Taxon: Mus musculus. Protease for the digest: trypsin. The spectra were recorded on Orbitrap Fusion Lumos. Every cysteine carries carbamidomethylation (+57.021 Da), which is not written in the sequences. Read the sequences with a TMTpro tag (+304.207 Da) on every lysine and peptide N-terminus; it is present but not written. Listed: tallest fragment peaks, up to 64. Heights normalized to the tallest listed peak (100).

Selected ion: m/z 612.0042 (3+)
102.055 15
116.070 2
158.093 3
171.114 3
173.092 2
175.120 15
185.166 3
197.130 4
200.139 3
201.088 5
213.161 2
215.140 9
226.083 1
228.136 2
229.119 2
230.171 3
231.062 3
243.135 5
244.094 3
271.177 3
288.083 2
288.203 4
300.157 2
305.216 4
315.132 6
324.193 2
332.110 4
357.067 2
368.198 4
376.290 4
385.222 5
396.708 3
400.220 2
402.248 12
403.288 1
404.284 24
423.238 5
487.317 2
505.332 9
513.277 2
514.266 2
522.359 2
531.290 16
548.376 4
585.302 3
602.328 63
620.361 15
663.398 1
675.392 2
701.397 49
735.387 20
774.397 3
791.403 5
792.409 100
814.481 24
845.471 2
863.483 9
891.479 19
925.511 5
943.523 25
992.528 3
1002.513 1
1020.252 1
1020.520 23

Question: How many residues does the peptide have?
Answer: 14 residues.

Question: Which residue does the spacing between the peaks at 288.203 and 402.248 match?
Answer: Delta = 114.045; match: asparagine (N) (residue mass 114.043).

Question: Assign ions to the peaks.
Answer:
mz,ion
175.12,y1+
288.20,y2+
402.25,y3+
531.29,y4+
602.33,y5+
701.40,y6+
814.48,y7+
943.52,y8+
404.28,b1+
505.33,b2+
620.36,b3+
735.39,b4+
792.41,b5+
891.48,b6+
1020.52,b7+
158.09,y1-NH3+
271.18,y2-NH3+
385.22,y3-NH3+
513.28,y4-H2O+
514.27,y4-NH3+
585.30,y5-NH3+
925.51,y8-H2O+
487.32,b2-H2O+
774.40,b5-H2O+
1002.51,b7-H2O+
376.29,a1+
863.48,a6+
992.53,a7+
171.11,internal-VA
173.09,internal-AE-CO
185.17,internal-LV-CO
200.14,internal-NL-CO
201.09,internal-AE
213.16,internal-LV
215.14,internal-EL-CO
226.08,internal-EN-H2O
228.14,internal-NL
229.12,internal-VE
231.06,internal-DD
243.14,internal-EL
244.09,internal-EN
288.08,internal-DDG
300.16,internal-VAE
315.13,internal-AEN
332.11,internal-TDD
102.06,immonium E
305.22,intact tag

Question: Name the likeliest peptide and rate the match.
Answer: VTDDGVELVAENLR [99%]